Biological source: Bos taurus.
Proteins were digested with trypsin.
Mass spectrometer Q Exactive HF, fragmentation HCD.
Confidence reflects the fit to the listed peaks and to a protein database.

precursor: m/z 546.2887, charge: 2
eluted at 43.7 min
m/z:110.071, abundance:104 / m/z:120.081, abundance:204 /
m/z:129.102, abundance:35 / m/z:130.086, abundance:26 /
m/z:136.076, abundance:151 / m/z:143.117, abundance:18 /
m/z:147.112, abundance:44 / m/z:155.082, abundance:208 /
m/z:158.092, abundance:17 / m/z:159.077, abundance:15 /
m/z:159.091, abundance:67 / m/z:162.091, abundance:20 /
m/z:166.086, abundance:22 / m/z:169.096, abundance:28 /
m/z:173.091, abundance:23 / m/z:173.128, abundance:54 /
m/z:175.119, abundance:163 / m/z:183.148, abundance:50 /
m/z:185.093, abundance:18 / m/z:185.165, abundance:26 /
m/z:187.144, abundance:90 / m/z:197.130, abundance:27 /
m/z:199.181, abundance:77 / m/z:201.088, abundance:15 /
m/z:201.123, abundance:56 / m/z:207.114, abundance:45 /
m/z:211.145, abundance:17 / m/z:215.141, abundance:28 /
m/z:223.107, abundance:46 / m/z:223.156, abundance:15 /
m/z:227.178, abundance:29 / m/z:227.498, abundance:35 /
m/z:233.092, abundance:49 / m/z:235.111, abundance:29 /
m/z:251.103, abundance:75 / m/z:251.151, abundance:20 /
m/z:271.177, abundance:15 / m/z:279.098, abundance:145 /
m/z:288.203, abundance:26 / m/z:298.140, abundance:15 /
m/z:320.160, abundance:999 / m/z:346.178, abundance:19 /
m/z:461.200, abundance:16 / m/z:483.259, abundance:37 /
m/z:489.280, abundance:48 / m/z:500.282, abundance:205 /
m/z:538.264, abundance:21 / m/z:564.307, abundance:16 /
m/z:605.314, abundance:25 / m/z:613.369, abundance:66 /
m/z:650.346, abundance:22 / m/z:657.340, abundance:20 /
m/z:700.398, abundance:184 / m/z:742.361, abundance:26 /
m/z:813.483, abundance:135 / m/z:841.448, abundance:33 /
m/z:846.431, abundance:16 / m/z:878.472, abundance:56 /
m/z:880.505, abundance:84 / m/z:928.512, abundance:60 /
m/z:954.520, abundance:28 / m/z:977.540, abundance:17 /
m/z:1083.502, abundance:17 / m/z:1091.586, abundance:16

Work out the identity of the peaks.
y1	175.119
y4	500.282
y5	613.369
y6	700.398
y7	813.483
y8	928.512
b2	279.098
y1-NH3	158.092
y4-NH3	483.259
b4-H2O	461.200
a2	251.103
Imm-Y	136.076

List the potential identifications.
YDLSLPLDR
ID confidence: almost certain